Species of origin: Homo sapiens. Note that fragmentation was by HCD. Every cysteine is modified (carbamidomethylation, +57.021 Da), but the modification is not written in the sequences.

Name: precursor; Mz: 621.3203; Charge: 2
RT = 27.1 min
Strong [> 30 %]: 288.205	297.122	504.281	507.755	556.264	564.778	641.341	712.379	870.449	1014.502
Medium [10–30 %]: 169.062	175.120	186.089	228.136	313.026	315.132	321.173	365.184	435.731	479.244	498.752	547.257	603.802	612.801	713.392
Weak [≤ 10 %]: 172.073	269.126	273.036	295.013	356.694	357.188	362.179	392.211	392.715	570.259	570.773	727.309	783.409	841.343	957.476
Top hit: LNGSSAAHSEIR (confidence 0.99)
Molecular formula: C50H84N18O19 | Calculated mass: 1240.6160 Da | Precursor mass error: +8.1 ppm | Neutral mass: 1240.626 Da | Order taken from the database: S9-E10
Identified fragments:
y1 175.120
y2 288.205
y4 504.281
y5 641.341
y6 712.379
y6++ 356.694
y7 783.409
y7++ 392.211
y8 870.449
y8++ 435.731
y9 957.476
y9++ 479.244
y10 1014.502
y10++ 507.755
y11++ 564.778
b2 228.136
y10-H2O++ 498.752
y11-NH3++ 556.264
prec-NH3++ 612.801
internal NG 172.073
y7++ isotope 392.715